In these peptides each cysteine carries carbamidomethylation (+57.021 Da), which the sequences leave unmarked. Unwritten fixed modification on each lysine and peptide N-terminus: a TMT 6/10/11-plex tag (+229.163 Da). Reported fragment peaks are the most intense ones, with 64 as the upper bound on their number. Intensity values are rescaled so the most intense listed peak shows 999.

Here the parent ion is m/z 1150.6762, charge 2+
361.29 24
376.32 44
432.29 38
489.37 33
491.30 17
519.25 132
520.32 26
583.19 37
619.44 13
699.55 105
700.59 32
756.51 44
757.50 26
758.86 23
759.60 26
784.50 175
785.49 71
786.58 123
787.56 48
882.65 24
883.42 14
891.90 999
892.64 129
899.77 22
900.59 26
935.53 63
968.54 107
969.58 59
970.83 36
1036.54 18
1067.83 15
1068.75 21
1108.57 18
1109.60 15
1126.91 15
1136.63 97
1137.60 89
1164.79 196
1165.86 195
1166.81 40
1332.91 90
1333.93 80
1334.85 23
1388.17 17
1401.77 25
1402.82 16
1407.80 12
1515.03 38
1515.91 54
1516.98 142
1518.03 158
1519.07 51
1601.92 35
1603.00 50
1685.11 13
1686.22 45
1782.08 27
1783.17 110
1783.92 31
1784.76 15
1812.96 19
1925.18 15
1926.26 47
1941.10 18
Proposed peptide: MASPPAPSPAPPAISPIIK
Match confidence: near certain, 99%
Other contenders: nothing close
Mods: only the fixed ones | Mass error: -0.0 ppm | Share of listed intensity explained: 70% | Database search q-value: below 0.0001 | Source protein: Cdc42 effector protein 1 (CDC42EP1, Q00587)
Assigned peaks: b1 361.29, y1 376.32, b2 432.29, y2 489.37, a3 491.30, b3 519.25, b3 13C 520.32, y9++ 583.19, y4 699.55, y4 13C 700.59, a6 756.51, b6 784.50, b6 13C 785.49, y5 786.58, y5 13C 787.56, y16++ 891.90, y6 899.77, b8 968.54, b8 13C 969.58, y8 1067.83, b10 1136.63, y9 1164.79, y11 1332.91, y11 13C 1333.93, b13 1401.77, b14 1515.03, y13 1516.98, y13 13C 1518.03, b15 1601.92, y16 1782.08, b18 1925.18

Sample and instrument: The sample was sourced from Homo sapiens. Digested with trypsin. Instrument used: Orbitrap Fusion. Fragmentation used: CID. Low-resolution MS/MS; allow 0.5 m/z on fragment masses.